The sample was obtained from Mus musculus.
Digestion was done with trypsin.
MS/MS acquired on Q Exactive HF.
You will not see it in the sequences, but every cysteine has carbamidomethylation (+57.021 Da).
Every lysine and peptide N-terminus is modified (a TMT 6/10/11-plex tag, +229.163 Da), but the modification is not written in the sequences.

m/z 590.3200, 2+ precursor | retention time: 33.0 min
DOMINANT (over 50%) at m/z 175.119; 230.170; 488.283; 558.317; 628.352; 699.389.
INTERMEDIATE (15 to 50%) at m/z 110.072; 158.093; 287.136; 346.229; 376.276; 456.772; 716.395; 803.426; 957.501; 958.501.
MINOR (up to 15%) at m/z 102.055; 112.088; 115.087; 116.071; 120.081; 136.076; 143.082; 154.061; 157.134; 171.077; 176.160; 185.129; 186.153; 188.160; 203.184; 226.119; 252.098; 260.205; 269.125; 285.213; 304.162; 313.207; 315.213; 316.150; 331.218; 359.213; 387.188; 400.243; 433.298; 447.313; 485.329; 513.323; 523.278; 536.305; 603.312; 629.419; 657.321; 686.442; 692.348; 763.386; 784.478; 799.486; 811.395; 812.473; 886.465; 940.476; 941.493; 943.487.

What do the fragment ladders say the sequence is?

Precursor m/z 590.3200 at 2+ works out to 1178.625 Da neutral mass.

y-ion series, C-terminus onward, starting at 19.018 (water plus a proton):
y1 175.119: +156.101 = R
y2 304.162: +129.043 = E
y4 488.283: +184.121 = a gap that may be A + L/I (this step gives no order)
y5 603.312: +115.029 = D
y6 716.395: +113.083 = L/I
y7 803.426: +87.031 = S
Step from the last y ion to MH+: 376.21 = M(+15.99) with the terminal +229.16

b ladder, starting at 1.007 for a proton, read from the N-terminus:
b(n) 692.348: +691.341 = a gap (residues unknown)
b(n) 763.386: +71.038 = A
Beyond the last b ion, up to the whole peptide (MH+, less water): 398.24 = a gap (residues unknown)

Given the precursor mass, the b ion at 763.386 and the y ion at 304.162 break bonds that are 113.09 apart: L/I

Record: peptide M(ox)SLDAIER, matched; mass 1178.617 Da, calculated. The mass differences alone cannot distinguish L from I.

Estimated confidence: 99%
Peak labels:
102.055  Imm-E
112.088  Imm-R-NH3
158.093  y_1-NH3
175.119  y_1
230.170  whole tag
287.136  y_2-NH3
304.162  y_2
316.150  int. SLD
387.188  int. SLDA
400.243  b_2-CH4SO
488.283  y_4
513.323  b_3-CH4SO
558.317  p-CH4SO²⁺
603.312  y_5
628.352  b_4-CH4SO
692.348  b_4
699.389  b_5-CH4SO
716.395  y_6
763.386  b_5
803.426  y_7
812.473  b_6-CH4SO